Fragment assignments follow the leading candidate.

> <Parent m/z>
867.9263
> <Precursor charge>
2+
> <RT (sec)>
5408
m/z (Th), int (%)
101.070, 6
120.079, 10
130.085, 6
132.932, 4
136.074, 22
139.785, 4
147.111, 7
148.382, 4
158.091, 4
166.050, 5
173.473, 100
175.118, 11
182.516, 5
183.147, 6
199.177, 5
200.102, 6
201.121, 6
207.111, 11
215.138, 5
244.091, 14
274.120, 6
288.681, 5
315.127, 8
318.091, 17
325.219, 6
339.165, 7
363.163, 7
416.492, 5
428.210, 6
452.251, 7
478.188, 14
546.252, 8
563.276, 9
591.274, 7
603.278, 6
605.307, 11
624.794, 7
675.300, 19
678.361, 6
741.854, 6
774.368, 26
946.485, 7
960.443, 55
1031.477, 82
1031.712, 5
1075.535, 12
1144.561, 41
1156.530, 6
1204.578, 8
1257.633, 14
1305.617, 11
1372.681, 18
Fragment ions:
m/z 175.118: y1 +R
m/z 546.252: y4 +ENQ
m/z 675.300: y5 +E
m/z 774.368: y6 +V
m/z 960.443: y7 +W
m/z 1031.477: y8 +A
m/z 1144.561: y9 +L
m/z 1257.633: y10 +L
m/z 1372.681: y11 +D
m/z 363.163: b3 +YAQ
m/z 478.188: b4 +D
m/z 591.274: b5 +L
m/z 158.091: y1-NH3
m/z 741.854: y12-H2O 2+
m/z 207.111: a2
m/z 563.276: a5
m/z 200.102: internal AQ
m/z 244.091: internal QD
m/z 315.127: internal AQD
m/z 428.210: internal AQDL
m/z 101.070: imm(Q)
m/z 136.074: imm(Y)
Possible peptides:
#1 YAQDLLAWVEENQR (99%)
Calculated mass: 1733.8373 Da
Cleavages seen: 9 of 13
Order not shown by the fragments: Y1-Q3, E11-Q13

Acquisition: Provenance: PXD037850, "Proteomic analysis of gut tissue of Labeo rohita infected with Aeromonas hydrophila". In terms of species, the sample is from Labeo rohita. SDS lysis, FASP trypsin digestion, C18 tip cleanup; 1 ug peptides on Easy-nLC 1200 with Orbitrap Fusion, 120 min gradient, DDA, label-free quantification. Experimental condition: material: intestine tissue; treatment: vehicle (PBS injection); time: 48 hours post infection. Protein digestion was performed with trypsin. The spectra come from Orbitrap Fusion, and fragmentation was by HCD.